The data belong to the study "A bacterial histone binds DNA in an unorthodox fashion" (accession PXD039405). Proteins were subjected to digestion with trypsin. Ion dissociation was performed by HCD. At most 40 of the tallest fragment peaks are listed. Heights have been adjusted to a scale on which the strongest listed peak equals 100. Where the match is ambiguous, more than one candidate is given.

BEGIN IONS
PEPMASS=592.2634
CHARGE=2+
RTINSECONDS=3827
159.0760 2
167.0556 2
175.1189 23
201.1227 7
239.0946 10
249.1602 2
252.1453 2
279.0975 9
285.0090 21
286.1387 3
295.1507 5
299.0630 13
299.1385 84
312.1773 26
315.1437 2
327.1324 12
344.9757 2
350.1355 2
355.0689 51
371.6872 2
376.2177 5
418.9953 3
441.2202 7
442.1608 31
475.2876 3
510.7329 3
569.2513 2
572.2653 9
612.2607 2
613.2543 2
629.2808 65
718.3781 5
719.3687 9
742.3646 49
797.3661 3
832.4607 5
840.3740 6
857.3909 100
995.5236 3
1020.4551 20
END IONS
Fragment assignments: 175.1189 [y1+ +R], 312.1773 [y2+ +H], 441.2202 [y3+ +E], 572.2653 [y4+ +M], 629.2808 [y5+ +G], 315.1437 [y5++], 742.3646 [y6+ +L], 371.6872 [y6++], 857.3909 [y7+ +D], 1020.4551 [y8+ +Y], 510.7329 [y8++], 327.1324 [b2+ +YY], 442.1608 [b3+ +D], 612.2607 [b5+ +LG], 295.1507 [y2-NH3+], 840.3740 [y7-NH3+], 299.1385 [a2+], 279.0975 [internal-YD], 286.1387 [internal-DLG]
Candidates:
1. YYDLGMEHR (very strong, 99%)
Theoretical neutral mass: 1182.5128 Da
Share of listed intensity explained: 75%
Cleavages seen: 8 of 8
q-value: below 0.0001
Order not fixed by the main ion series: none